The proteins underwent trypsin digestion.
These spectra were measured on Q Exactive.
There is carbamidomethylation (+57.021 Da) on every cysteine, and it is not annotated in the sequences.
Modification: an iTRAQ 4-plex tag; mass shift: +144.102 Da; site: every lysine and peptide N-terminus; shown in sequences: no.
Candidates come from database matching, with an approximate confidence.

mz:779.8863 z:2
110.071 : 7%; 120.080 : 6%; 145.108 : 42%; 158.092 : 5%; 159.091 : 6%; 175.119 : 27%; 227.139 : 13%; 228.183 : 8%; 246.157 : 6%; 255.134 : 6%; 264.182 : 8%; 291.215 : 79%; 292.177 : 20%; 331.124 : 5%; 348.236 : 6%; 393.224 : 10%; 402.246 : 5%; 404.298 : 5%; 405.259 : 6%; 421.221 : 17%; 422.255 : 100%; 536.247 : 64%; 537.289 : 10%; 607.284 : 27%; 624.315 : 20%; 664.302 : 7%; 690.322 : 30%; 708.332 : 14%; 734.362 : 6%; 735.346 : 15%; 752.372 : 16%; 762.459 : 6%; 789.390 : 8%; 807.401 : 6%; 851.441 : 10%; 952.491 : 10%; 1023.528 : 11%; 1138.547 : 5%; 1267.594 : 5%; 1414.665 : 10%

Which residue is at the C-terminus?
That is lysine (K).

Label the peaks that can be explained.
y(2) = 422.255, y(1) = 291.215, b(3) = 536.247, tag ion = 145.108, b(5)-H2O = 690.322, b(4) = 607.284, y(4) = 624.315, b(1) = 292.177, b(2) = 421.221, y(5) = 752.372, y(5)-NH3 = 735.346, b(5) = 708.332, y(8) = 1023.528, y(6) = 851.441, y(7) = 952.491, a(2) = 393.224, a(1) = 264.182, b(6)-H2O = 789.390, y(5)-H2O = 734.362, Imm-F = 120.080, b(6) = 807.401, y(9) = 1138.547, y(10) = 1267.594, internal-QSD = 331.124

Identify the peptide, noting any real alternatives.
{"FEDATVQSDMK": "near certain"}

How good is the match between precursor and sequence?
Calc. m/z 779.8867, error -0.5 ppm.